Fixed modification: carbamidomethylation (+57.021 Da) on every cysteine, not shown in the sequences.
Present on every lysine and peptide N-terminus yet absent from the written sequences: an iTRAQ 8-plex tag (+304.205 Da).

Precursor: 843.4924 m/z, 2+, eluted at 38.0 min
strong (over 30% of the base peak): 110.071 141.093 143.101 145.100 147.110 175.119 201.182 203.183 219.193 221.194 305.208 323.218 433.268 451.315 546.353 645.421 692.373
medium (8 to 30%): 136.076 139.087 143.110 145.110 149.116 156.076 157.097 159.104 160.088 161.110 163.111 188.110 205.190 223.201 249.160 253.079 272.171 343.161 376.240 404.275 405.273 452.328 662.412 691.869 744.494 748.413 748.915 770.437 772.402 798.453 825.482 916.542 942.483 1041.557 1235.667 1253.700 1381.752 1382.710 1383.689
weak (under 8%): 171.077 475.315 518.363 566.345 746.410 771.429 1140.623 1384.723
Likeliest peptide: QLVVGDGFDK (firm, 99%)
Molecular formula: C62[13C]14H124N18[15N]2O22
Theoretical neutral mass: 1684.9609 Da
Explained intensity: 23%
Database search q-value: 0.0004
Observed mass: 1684.970 Da
Residues whose order the peaks leave open: G5-D6, G7-F8
Fragment matches: y1 = 451.32 | y2 = 566.35 | y4 = 770.44 | y6 = 942.48 | y7 = 1041.56 | y8 = 1140.62 | y9 = 1253.70 | b1 = 433.27 | b2 = 546.35 | b3 = 645.42 | b4 = 744.49 | b6 = 916.54 | b9 = 1235.67 | a1 = 405.27 | a2 = 518.36

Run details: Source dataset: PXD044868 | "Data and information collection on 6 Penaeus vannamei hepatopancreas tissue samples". Species of origin: Penaeus vannamei. Conditions of this sample: material: hepatopancreas; treatment: white spot syndrome virus infection; time: 12 h post infection. Proteins were subjected to digestion with trypsin. Source instrument: Q Exactive HF.